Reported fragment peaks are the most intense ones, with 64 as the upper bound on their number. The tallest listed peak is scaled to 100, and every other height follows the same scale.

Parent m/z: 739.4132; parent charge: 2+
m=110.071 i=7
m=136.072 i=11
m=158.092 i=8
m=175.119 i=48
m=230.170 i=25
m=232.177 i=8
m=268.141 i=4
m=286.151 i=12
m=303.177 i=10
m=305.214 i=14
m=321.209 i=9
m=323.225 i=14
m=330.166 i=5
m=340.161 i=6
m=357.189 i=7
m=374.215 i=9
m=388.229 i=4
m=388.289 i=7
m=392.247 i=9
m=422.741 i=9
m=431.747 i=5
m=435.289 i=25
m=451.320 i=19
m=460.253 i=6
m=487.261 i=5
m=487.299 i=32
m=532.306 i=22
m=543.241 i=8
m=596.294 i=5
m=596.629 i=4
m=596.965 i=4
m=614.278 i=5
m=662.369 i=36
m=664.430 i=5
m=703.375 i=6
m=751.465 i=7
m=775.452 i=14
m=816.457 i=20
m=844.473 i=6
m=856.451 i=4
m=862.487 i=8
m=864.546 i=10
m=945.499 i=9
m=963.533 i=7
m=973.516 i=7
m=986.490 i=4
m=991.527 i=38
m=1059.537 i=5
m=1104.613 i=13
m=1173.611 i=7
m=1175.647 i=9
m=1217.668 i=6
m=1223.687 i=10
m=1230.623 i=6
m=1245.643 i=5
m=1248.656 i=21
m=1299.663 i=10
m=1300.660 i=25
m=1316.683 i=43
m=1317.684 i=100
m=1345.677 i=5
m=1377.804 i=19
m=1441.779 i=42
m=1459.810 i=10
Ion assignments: {"158.09": "y1-NH3", "175.12": "y1", "286.15": "y2-NH3", "303.18": "y2", "305.21": "cleaved tag", "330.17": "int(ELS)", "357.19": "y3-NH3", "374.22": "y3", "422.74": "b4-H2O(2+)", "431.75": "b4(2+)", "487.26": "b5-H2O(2+)", "487.30": "y4", "662.37": "b2", "703.38": "y6", "775.45": "b3", "816.46": "y7", "844.47": "b4-H2O", "862.49": "b4", "945.50": "y8", "963.53": "a5", "973.52": "b5-H2O", "991.53": "b5", "1104.61": "b6", "1175.65": "b7"}
Peptide: (tmtpro)-K(succ)ELSEIAQR, probability 0.90
Elemental formula: C57[13C]7H109N15[15N]2O22
Bond coverage: 8 of 8
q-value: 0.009
Protein match: Fructose-bisphosphate aldolase B (Aldob, Q91Y97)
Residues: 14-22
Taxon: Mus musculus
Observed mass: 1476.812 Da

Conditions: Organism(s): Mus musculus. The sample: strain: C57BL/6J; genotype: wild type; mixed in run: ages 6, 15, 24 and 30 months. Proteins were cut into peptides with trypsin. The experiment used Orbitrap Fusion Lumos as its mass spectrometer.